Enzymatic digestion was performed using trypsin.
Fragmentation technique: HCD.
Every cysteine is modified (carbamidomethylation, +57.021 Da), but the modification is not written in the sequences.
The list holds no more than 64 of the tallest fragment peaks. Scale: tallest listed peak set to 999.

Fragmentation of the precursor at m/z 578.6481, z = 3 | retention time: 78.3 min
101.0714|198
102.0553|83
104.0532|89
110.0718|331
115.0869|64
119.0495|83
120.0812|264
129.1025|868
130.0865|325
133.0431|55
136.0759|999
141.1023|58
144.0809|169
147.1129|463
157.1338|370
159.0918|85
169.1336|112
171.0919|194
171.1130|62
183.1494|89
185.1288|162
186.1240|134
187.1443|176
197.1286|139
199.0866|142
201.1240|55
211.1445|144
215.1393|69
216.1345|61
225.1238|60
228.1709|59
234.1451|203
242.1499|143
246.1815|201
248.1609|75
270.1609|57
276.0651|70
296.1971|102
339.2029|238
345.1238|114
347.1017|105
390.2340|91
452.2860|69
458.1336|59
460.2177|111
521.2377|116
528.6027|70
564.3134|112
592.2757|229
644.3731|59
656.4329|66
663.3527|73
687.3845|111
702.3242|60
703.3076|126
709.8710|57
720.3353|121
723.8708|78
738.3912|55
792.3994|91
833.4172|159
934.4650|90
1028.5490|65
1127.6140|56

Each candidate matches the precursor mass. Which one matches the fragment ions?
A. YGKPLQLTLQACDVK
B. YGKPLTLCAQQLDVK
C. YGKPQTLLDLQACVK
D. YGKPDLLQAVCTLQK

A, i.e. YGKPLQLTLQACDVK.

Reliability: very high, 99%
Fragment matches:
m/z 101.07: imm. Q
m/z 129.10: y1-H2O+
m/z 130.09: y1-NH3+
m/z 133.04: imm. C(cam)
m/z 136.08: imm. Y
m/z 147.11: y1+
m/z 228.17: y2-H2O+
m/z 246.18: y2+
m/z 339.20: int PLQ
m/z 347.10: int ACD
m/z 452.29: int PLQL
m/z 521.24: y4+
m/z 592.28: y5+
m/z 687.38: b6+
m/z 702.32: y6-H2O+
m/z 703.31: y6-NH3+
m/z 720.34: y6+
m/z 833.42: y7+
m/z 934.47: y8+